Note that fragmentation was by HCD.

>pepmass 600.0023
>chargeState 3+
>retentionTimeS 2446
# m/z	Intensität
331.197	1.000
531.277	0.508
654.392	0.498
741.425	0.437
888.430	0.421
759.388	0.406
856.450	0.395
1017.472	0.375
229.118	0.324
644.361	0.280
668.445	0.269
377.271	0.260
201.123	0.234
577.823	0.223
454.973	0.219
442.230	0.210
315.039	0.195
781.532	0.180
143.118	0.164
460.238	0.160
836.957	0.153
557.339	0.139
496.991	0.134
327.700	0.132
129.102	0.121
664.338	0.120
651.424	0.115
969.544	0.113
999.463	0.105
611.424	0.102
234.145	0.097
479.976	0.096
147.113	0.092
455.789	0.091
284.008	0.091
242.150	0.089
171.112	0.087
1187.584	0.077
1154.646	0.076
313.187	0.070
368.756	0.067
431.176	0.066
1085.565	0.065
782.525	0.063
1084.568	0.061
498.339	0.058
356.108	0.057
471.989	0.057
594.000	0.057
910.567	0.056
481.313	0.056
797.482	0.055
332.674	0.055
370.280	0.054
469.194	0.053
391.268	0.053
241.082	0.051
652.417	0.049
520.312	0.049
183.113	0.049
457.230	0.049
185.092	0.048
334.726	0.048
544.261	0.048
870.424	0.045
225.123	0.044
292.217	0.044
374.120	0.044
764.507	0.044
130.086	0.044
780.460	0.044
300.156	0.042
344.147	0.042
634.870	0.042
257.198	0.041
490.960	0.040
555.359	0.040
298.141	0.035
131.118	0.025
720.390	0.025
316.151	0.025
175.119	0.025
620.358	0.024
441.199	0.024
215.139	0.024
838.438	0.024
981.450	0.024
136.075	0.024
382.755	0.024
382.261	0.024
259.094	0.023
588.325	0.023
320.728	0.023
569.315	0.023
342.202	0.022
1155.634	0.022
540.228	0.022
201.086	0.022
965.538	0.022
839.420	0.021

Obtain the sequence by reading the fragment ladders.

Since the precursor at m/z 600.0023 has charge 3+, its neutral mass is 1796.985 Da.

y series, read from the C-terminus, starting from water plus a proton (19.018):
y1 147.113: +128.095 = K
y2 234.145: +87.032 = S
y3 331.197: +97.052 = P
y4 460.238: +129.041 = E
y5 531.277: +71.039 = A
y6 644.361: +113.084 = L/I
y7 759.388: +115.027 = D
y8 888.430: +129.042 = E
y9 1017.472: +129.042 = E
y11 1187.584: +170.112 = maybe A + V, or G + L/I; order not shown
Step from the last y ion to MH+: 610.41 = an open gap

Reading the b ions from the N-terminus, with a proton (1.007) as the start:
b2 257.198: +256.191 = possibly K + K
b3 370.280: +113.082 = L/I
b4 498.339: +128.059 = Q
b5 611.424: +113.085 = L/I
b6 668.445: +57.021 = G
b7 781.532: +113.087 = L/I
b8 910.567: +129.035 = E
b10 1154.646: +244.079 = maybe D + E, or M(+15.99) + P; order not shown

Combined: {256.191}LQLGLEEDLAEPSK. These steps give only the mass of each gap. L is written for L/I.

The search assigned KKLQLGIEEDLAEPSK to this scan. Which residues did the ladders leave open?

256.191: KK, 256.190 by calculation
The whole peptide comes to 1796.988 Da, against 1796.985 measured.

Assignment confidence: 0.99
Ion assignments: b2++ at 129.102, y1-NH3 at 130.086, internal-LG-CO at 143.118, y1 at 147.113, internal-LG at 171.112, internal-PS at 185.092, internal-AE at 201.086, internal-DL-CO at 201.123, internal-DL at 229.118, y2 at 234.145, internal-EE-H2O at 241.082, internal-LQ at 242.150, b2 at 257.198, internal-EE at 259.094, internal-AEP at 298.141, internal-GIE at 300.156, y3-H2O at 313.187, y3 at 331.197, b6++ at 334.726, internal-EED-H2O at 356.108, b3 at 370.280, internal-EED at 374.120, b7-H2O++ at 382.261, b7-NH3++ at 382.755, b7++ at 391.268, y4-H2O at 442.230, b8++ at 455.789, y4 at 460.238, b4-NH3 at 481.313, b4 at 498.339, b9++ at 520.312, y5 at 531.277, b10-NH3++ at 569.315, b10++ at 577.823, precursor-H2O+++ at 594.000, b5 at 611.424, y6 at 644.361, b6-NH3 at 651.424, b6 at 668.445, y7 at 759.388, b7-NH3 at 764.507, b7 at 781.532, y8-H2O at 870.424, y8 at 888.430, b8 at 910.567, y9-H2O at 999.463, y9 at 1017.472, b10 at 1154.646, y11 at 1187.584